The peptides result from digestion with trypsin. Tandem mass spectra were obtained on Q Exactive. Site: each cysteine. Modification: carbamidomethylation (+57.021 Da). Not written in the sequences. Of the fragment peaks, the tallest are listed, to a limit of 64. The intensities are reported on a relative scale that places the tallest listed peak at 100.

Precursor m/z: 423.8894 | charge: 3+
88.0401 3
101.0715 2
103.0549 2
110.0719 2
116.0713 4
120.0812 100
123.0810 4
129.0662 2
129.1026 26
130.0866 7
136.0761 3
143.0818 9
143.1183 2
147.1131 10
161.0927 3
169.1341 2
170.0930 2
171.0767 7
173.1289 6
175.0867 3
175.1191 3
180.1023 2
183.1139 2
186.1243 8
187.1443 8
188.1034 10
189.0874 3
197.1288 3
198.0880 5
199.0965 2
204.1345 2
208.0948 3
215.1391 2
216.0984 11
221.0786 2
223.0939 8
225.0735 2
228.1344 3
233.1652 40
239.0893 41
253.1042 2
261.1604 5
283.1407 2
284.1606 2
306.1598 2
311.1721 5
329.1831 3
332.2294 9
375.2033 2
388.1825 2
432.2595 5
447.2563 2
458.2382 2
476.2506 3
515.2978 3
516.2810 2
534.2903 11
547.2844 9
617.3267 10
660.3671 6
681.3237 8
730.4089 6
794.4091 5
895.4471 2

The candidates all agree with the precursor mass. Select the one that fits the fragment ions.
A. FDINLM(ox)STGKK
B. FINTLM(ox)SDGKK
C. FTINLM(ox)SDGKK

The answer is B. Matches (b and y ions) = 2 for A, 9 for B and 7 for C.

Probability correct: 0.98
Assigned peaks: y1 = 147.1131 | y3 = 332.2294 | y4 = 447.2563 | y5 = 534.2903 | y6 = 681.3237 | y7 = 794.4091 | b2 = 261.1604 | b3 = 375.2033 | b4 = 476.2506 | y1-H2O = 129.1026 | y1-NH3 = 130.0866 | y5-H2O = 516.2810 | y6-CH4SO = 617.3267 | y7-CH4SO = 730.4089 | b4-H2O = 458.2382 | a2 = 233.1652 | GK internal = 186.1243 | TL-CO internal = 187.1443 | NT-CO internal = 188.1034 | TL-H2O internal = 197.1288 | NT-H2O internal = 198.0880 | TL internal = 215.1391 | NT internal = 216.0984 | IN internal = 228.1344 | INT-H2O internal = 311.1721 | INT internal = 329.1831 | SDGK internal = 388.1825 | imm. D = 88.0401 | imm. F = 120.0812